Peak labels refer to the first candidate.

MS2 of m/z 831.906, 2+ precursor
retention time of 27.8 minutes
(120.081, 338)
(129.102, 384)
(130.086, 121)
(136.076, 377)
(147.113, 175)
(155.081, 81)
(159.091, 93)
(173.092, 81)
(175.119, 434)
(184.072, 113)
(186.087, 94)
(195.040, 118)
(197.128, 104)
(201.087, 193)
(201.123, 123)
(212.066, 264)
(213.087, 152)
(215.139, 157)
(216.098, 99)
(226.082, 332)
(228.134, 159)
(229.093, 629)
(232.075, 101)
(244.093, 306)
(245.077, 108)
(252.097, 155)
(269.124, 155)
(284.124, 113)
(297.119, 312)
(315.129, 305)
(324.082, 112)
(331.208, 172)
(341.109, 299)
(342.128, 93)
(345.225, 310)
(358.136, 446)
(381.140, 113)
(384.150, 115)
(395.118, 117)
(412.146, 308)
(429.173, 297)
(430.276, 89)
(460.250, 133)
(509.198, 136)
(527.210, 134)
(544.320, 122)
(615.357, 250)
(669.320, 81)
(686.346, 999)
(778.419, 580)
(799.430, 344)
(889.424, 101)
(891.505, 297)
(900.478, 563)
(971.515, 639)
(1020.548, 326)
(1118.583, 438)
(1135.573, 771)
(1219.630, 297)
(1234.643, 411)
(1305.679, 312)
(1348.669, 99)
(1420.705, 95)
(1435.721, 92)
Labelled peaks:
mz,ion
175.12,y1
331.21,y3
430.28,y4
544.32,y5
615.36,y6
778.42,y7
891.51,y8
1020.55,y9
1135.57,y10
1234.64,y11
1305.68,y12
229.09,b2
358.14,b3
429.17,b4
212.07,b2-NH3
341.11,b3-NH3
412.15,b4-NH3
173.09,int EA-CO
186.09,int AN
201.09,int EA
216.10,int NE-CO
226.08,int NE-H2O
244.09,int NE
245.08,int DE
297.12,int NEA-H2O
315.13,int NEA
136.08,immonium Y
Candidate sequences:
* NNEAVDEIYANVGVR	secure, 99%
PTMs: none | Formula: C70H111N21O26 | Intensity explained: 52%

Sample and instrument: The digesting enzyme was trypsin. Tandem mass spectra were obtained on Q Exactive by means of HCD fragmentation.